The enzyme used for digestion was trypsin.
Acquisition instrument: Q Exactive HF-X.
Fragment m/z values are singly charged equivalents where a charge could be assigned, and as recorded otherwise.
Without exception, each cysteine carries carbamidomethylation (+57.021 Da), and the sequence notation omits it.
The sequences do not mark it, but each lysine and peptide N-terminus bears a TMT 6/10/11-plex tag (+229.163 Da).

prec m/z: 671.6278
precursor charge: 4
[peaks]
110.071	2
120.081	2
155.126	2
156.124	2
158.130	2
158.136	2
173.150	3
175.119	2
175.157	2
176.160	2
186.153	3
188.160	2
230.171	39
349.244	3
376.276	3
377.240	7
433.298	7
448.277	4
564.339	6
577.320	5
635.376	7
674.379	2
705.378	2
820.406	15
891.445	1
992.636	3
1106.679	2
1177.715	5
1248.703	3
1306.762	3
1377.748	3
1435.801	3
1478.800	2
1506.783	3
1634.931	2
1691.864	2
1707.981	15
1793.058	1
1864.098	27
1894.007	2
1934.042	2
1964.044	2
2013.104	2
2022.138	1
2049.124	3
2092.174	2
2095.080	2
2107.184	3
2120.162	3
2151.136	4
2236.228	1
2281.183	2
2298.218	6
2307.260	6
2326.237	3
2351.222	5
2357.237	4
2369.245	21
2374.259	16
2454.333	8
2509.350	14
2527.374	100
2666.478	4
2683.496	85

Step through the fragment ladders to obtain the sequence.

Neutral precursor mass: 2682.482 Da, from m/z 671.6278 at charge 4+.

Series: y; read from: C-terminus; start: water plus a proton (19.018):
y1 376.276: +357.258 = K(+229.16)
y2 433.298: +57.022 = G
y3 564.339: +131.041 = M
y4 635.376: +71.037 = A
y5 992.636: +357.260 = K(+229.16)
y6 1106.679: +114.043 = N
y7 1177.715: +71.036 = A
y8 1306.762: +129.047 = E
y9 1435.801: +129.039 = E
y10 1793.058: +357.257 = K(+229.16)
y11 1864.098: +71.040 = A
y13 2107.184: +243.086 = a mass that would fit D + Q, or E + N, or G + W
y14 2236.228: +129.044 = E
y15 2307.260: +71.032 = A
Gap from the last y ion to MH+: 376.23 = F with the terminal +229.16

b ladder (N-terminus first), start = proton (1.007):
b1 377.240: +376.233 = F with the terminal +229.16
b2 448.277: +71.037 = A
b3 577.320: +129.043 = E
b4 705.378: +128.058 = Q
b5 820.406: +115.028 = D
b6 891.445: +71.039 = A
b7 1248.703: +357.258 = K(+229.16)
b8 1377.748: +129.045 = E
b9 1506.783: +129.035 = E
b11 1691.864: +185.081 = a mass that would fit A + N, or G + Q
b12 2049.124: +357.260 = K(+229.16)
b13 2120.162: +71.038 = A
Delta mass, final b ion to full peptide (MH+ minus water): 545.32 = a stretch of undetermined residues

The match is the peptide FAEQDAKEEANKAMGK. Its calculated mass is 2682.482 Da.

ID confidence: 99%
Peak annotations:
| m/z | ion |
|---|---|
| 120.081 | Imm-F |
| 230.171 | cleaved tag |
| 349.244 | a1+ |
| 376.276 | y1+ |
| 377.240 | b1+ |
| 433.298 | y2+ |
| 448.277 | b2+ |
| 564.339 | y3+ |
| 577.320 | b3+ |
| 635.376 | y4+ |
| 705.378 | b4+ |
| 820.406 | b5+ |
| 891.445 | b6+ |
| 992.636 | y5+ |
| 1106.679 | y6+ |
| 1177.715 | y7+ |
| 1248.703 | b7+ |
| 1306.762 | y8+ |
| 1377.748 | b8+ |
| 1435.801 | y9+ |
| 1478.800 | a9+ |
| 1506.783 | b9+ |
| 1691.864 | b11+ |
| 1793.058 | y10+ |
| 1864.098 | y11+ |
| 2049.124 | b12+ |
| 2092.174 | a13+ |
| 2107.184 | y13+ |
| 2120.162 | b13+ |
| 2236.228 | y14+ |
| 2307.260 | y15+ |
| 2683.496 | parent+ |